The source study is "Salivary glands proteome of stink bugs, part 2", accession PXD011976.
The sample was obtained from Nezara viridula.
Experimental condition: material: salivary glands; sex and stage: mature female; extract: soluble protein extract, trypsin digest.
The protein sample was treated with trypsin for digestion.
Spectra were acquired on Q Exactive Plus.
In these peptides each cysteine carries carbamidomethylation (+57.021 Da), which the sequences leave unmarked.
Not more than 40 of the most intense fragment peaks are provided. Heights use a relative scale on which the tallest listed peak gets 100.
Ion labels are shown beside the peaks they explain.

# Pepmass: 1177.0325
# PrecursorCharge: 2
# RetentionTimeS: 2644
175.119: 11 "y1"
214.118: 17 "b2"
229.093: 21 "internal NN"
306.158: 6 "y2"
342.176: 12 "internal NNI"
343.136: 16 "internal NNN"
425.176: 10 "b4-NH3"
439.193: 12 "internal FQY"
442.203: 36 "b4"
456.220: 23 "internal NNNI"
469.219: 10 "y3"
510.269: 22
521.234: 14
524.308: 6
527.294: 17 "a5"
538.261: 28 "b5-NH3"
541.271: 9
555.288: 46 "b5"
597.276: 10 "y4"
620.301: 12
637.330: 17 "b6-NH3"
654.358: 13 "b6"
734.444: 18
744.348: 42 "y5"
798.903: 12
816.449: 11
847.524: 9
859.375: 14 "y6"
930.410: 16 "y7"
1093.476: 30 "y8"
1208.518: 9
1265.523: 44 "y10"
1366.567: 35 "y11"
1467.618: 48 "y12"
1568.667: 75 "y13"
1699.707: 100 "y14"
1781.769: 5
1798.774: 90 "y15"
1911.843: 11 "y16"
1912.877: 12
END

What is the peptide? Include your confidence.
1. VNNNIVMTTTGDYADFQYMR (secure)